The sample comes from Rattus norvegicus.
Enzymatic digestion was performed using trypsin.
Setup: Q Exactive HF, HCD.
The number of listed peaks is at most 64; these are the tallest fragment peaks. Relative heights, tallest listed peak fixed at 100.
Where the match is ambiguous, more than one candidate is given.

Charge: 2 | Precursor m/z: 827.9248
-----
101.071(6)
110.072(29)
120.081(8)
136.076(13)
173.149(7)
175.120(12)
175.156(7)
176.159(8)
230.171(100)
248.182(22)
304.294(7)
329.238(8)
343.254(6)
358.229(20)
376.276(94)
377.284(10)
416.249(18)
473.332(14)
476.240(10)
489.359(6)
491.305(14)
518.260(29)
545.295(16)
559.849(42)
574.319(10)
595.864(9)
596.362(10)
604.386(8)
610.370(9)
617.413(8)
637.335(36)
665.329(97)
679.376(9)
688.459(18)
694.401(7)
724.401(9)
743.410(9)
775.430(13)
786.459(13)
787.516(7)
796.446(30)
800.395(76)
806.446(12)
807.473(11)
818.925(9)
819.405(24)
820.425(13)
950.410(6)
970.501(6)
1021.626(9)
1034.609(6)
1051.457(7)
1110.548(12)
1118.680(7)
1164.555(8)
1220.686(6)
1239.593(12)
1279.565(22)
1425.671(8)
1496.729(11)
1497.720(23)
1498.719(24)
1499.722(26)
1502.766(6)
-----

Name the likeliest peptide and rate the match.
(tmt)-WENC(cam)MTIDK(tmt)
Estimated confidence: near certain

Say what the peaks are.
intact tag (230.171), y1 (376.276), b1 (416.249), y2 (491.305), b2 (545.295), y3 (604.386), p-H2O^2+ (818.925), p-NH3^2+ (819.405), b5 (950.410), b6 (1051.457), y7 (1110.548), b7 (1164.555), y8 (1239.593), b8 (1279.565)